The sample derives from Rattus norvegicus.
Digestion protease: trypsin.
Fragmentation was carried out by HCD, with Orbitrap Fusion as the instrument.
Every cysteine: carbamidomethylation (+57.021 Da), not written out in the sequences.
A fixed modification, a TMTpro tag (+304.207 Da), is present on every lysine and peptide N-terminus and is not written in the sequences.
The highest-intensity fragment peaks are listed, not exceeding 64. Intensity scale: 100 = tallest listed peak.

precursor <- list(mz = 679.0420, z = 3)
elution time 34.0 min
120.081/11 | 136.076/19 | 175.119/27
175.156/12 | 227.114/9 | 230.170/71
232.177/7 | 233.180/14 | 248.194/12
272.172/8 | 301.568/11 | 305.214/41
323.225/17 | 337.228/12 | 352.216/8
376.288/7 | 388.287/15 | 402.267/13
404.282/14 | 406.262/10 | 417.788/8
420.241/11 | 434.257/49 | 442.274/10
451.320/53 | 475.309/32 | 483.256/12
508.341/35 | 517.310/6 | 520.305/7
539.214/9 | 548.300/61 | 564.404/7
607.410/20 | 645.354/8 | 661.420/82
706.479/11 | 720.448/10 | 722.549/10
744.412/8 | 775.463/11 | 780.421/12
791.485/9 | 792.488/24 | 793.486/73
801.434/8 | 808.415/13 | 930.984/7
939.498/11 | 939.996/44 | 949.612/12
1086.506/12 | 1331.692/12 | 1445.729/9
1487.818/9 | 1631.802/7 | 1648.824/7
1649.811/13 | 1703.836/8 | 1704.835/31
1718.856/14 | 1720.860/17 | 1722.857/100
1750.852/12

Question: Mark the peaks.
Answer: 451.320 y1 +K | 508.341 y2 +G | 607.410 y3 +V | 706.479 y4 +V | 949.612 y6 +SR | 475.309 y6(2+) | 1487.818 y10 | 744.412 y10(2+) | 801.434 y11(2+) +N | 434.257 b1 +E | 548.300 b2 +N | 645.354 b3 +P | 808.415 b4 +Y | 1086.506 b6 +YD | 406.262 a1 | 520.305 a2 | 780.421 a4 | 442.274 SRVV internal | 539.214 PYYD internal | 136.076 immonium Y | 305.214 intact tag

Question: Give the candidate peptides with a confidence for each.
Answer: ENPYYDSRVVGK [0.99]

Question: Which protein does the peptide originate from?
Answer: Clathrin heavy chain 1 (Cltc, P11442), residues 896 to 907.